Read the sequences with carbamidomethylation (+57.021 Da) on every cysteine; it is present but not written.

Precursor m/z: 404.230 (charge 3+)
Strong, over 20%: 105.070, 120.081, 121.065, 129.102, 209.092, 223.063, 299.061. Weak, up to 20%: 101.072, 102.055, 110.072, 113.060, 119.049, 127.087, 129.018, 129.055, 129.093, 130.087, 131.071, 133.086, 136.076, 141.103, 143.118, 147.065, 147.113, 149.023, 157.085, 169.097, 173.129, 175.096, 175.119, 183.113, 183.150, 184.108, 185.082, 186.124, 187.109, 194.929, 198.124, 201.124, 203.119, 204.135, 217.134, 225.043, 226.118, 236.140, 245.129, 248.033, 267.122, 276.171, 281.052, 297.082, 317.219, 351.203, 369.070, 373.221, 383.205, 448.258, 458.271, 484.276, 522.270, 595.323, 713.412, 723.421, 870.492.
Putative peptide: NKPFKFMLGK as its M+1 isotope (0.75); alternatively N[+0.9840]KPFKFMLGK (0.15)
Either deamidation, or the instrument picked a heavier isotope.
Observed mass: 1209.668 Da (M+1 peak)
Identified fragments (top candidate): {"y(1)+": 147.113, "y(2)+": 204.135, "y(3)+": 317.219, "y(4)+": 448.258, "y(5)+": 595.323, "y(6)+": 723.421, "y(7)+": 870.492, "y(8)++": 484.276, "y(1)-H2O+": 129.102, "y(1)-NH3+": 130.087, "y(2)-H2O+": 186.124, "y(2)-NH3+": 187.109, "b(2)-NH3+": 226.118, "int. KPF": 373.221, "Imm-F": 120.081}

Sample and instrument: Sample species: Homo sapiens. The sample: material: peripheral blood mononuclear cells; treatment: inflammatory stimulation plus dexamethasone; extract: cytoplasmic proteins. Protease for the digest: trypsin. Fragmentation technique: HCD.